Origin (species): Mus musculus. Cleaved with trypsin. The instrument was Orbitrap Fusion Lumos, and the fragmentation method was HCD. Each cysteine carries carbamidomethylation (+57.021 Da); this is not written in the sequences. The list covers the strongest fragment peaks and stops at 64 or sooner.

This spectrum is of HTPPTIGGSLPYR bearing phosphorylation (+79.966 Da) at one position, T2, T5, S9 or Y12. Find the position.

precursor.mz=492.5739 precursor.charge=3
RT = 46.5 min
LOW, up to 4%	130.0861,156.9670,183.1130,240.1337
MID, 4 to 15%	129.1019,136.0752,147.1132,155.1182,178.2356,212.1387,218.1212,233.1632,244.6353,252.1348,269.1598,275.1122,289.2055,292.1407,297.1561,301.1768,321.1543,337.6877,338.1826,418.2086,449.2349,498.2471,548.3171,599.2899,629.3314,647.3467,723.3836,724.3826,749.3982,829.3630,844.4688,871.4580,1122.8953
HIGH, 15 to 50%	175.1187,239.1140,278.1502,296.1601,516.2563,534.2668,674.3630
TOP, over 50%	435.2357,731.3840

The fragment evidence, y(3)++ at 218.1212, y(3) at 435.2357 and y(4) at 548.3171, agrees with S9 but not with Y12. Localization to S9 is in line with b(5) at 534.2668, b(6) at 647.3467 and y(7) at 829.3630; localization to T5 is not. b(2) at 239.1140, b(5) at 534.2668 and y(7) at 829.3630 can be explained by S9 but not by T2. Result: site S9, HTPPTIGGS[Phospho]LPYR.

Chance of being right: 0.99
Fragment assignments: 175.1187 y(1) | 338.1826 y(2) | 435.2357 y(3) | 218.1212 y(3)++ | 548.3171 y(4) | 829.3630 y(7) | 239.1140 b(2) | 534.2668 b(5) | 647.3467 b(6) | 321.1543 y(2)-NH3 | 418.2086 y(3)-NH3 | 674.3630 y(6)-H3PO4 | 337.6877 y(6)-H3PO4++ | 731.3840 y(7)-H3PO4 | 844.4688 y(8)-H3PO4 | 516.2563 b(5)-H2O | 278.1502 TPP-H2O internal | 296.1601 TPP internal | 136.0752 imm Y